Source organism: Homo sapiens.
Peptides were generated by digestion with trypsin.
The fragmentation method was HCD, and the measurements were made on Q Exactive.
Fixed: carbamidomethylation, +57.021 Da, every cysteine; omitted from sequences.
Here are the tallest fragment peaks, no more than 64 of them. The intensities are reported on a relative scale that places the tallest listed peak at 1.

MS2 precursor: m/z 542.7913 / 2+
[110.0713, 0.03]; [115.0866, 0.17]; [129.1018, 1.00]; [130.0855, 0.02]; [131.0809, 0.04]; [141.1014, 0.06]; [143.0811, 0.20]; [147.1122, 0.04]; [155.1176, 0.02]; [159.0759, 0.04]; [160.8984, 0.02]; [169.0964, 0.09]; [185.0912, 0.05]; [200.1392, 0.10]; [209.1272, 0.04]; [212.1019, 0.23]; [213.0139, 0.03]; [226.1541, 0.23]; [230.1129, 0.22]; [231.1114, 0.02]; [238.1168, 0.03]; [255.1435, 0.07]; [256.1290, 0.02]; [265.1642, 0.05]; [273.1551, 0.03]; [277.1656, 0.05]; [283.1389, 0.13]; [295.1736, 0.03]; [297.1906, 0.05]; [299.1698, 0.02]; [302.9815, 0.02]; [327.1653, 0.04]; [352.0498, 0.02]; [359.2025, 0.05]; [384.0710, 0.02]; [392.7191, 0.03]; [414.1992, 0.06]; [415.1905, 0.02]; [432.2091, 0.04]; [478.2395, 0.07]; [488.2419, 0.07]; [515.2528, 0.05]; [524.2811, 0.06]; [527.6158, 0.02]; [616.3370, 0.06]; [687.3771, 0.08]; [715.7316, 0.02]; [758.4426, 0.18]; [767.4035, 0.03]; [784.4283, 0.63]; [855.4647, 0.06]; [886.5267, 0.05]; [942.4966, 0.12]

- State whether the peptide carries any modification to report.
  No, none.

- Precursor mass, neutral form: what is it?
  1083.568 Da = 2 × (m/z − 1.00728).

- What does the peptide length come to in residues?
  Number of residues: 11.

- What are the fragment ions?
  y3	359.2025
y4	488.2419
y5	616.3370
y6	687.3771
y7	784.4283
y7²⁺	392.7191
y8	855.4647
y9	942.4966
b2	143.0811
b3	230.1129
b7²⁺	299.1698
y2-NH3	255.1435
y7-NH3	767.4035
b3-H2O	212.1019
b4-H2O	283.1389
a2	115.0866
internal-AS-CO	131.0809
internal-AP-CO	141.1014
internal-AS	159.0759
internal-AP	169.0964
internal-SP	185.0912
internal-AK	200.1392
internal-SAP-H2O	238.1168
internal-SAP	256.1290
internal-PAK	297.1906
internal-ASAP	327.1653

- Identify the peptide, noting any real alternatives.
  AASAPAKESPR
Assignment confidence: confident

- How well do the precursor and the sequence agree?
  The calculated m/z is 542.7909, so the error is +0.7 ppm.

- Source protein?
  Treacle protein (TCOF1, Q13428), residues 373 to 383.

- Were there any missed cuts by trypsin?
  Yes: after K7 (1 in all).